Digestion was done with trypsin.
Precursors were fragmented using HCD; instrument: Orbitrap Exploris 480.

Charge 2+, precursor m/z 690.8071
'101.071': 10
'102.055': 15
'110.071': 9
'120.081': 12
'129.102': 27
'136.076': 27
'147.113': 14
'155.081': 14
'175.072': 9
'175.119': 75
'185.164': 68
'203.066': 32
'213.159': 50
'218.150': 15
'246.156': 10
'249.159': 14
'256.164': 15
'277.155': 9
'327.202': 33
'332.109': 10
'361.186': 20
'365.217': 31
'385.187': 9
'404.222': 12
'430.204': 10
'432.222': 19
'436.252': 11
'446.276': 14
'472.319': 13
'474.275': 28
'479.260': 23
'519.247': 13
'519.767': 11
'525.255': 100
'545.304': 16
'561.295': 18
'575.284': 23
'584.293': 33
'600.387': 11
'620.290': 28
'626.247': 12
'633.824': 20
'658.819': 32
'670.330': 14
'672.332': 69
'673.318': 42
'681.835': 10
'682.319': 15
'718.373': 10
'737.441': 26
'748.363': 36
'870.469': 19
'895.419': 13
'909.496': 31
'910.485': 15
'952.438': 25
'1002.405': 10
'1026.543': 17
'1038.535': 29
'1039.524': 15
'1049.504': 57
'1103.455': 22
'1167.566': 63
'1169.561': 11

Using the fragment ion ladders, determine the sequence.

The uncharged mass of the precursor at m/z 690.8071 (2+) is 1379.600 Da.

y series, read from the C-terminus, starting from water plus a proton (19.018):
y1 175.119: +156.101 = R
y3 404.222: +229.103 = perhaps Q + T (order unknown)
y4 519.247: +115.025 = D
y5 620.290: +101.043 = T
y6 748.363: +128.073 = Q
y7 895.419: +147.056 = F
y8 952.438: +57.019 = G
y9 1049.504: +97.066 = P
Subtracting the last y ion from MH+: 331.10 = a gap (residues unknown)

From a start of one proton (1.007), the b ions read from the N-terminal end:
b2 203.066: +202.059 = perhaps A + M, or D + S (order unknown)
b3 332.109: +129.043 = E

Combined: [202.059]EPGFQTD[229.103]R. These steps give only the mass of each gap.

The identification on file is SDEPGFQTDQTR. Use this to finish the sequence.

Gap 202.059 -> SD (202.059)
Gap 229.103 -> QT (229.106)
Peptide mass: 1379.595 Da (calculated).

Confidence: 0.99
Fragment ions: y1 +R at 175.119, y3 +QT at 404.222, y4 +D at 519.247, y5 +T at 620.290, y6 +Q at 748.363, y7 +F at 895.419, y8 +G at 952.438, y9 +P at 1049.504, y9^2 at 525.255, b2 +SD at 203.066, b3 +E at 332.109, a2 at 175.072, Q immonium at 101.071, E immonium at 102.055, F immonium at 120.081